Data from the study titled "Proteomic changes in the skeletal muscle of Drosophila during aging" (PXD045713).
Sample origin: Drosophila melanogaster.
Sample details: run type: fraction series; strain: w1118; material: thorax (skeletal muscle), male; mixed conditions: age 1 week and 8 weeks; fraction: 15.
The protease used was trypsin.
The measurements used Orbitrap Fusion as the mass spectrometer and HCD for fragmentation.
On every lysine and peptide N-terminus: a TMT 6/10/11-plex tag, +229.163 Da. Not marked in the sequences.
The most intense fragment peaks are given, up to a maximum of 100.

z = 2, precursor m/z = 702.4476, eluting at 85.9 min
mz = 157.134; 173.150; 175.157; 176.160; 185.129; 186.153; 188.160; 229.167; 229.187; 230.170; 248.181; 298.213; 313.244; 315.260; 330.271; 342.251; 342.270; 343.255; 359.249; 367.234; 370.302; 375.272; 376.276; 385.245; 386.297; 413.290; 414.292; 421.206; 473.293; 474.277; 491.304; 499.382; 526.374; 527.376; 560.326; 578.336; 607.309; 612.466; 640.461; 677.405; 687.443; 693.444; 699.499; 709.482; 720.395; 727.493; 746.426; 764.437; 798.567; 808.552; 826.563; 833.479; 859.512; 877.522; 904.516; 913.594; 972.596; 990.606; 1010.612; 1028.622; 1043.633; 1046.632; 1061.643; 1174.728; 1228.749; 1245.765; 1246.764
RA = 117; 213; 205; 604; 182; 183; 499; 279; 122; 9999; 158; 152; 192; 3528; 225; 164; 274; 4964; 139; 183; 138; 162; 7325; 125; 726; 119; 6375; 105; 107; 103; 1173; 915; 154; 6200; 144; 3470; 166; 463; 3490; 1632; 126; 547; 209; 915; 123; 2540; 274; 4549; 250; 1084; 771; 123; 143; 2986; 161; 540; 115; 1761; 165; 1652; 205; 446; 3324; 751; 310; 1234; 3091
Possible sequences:
* IALLSVSDK [secure, 99%]
Chemical formula: C58[13C]8H116N12[15N]2O18
Calculated mass: 1402.8801 Da
Precursor error: +0.4 ppm
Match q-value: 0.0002
Assignments: {"whole tag": 230.170, "y1": 376.276, "b2": 414.292, "b3": 527.376, "b1": 343.255, "y5": 764.437, "a1": 315.260, "b4": 640.461, "y3": 578.336, "y8": 1061.643, "y6": 877.522, "b5": 727.493, "y7": 990.606, "b8": 1028.622, "y4": 677.405, "y2": 491.304, "b6-H2O": 808.552, "a3": 499.382, "b5-H2O": 709.482, "b6": 826.563, "a2": 386.297, "parent-H2O^2+": 693.444, "b7": 913.594, "a4": 612.466, "y5-H2O": 746.426, "a6": 798.567, "a5": 699.499, "y8-H2O": 1043.633, "int AL": 185.129, "b8-H2O": 1010.612, "int ALL": 298.213, "y3-H2O": 560.326, "y6-H2O": 859.512, "y1-NH3": 359.249, "int ALLS": 385.245, "int AL-CO": 157.134, "y7-H2O": 972.596, "y2-H2O": 473.293, "y2-NH3": 474.277}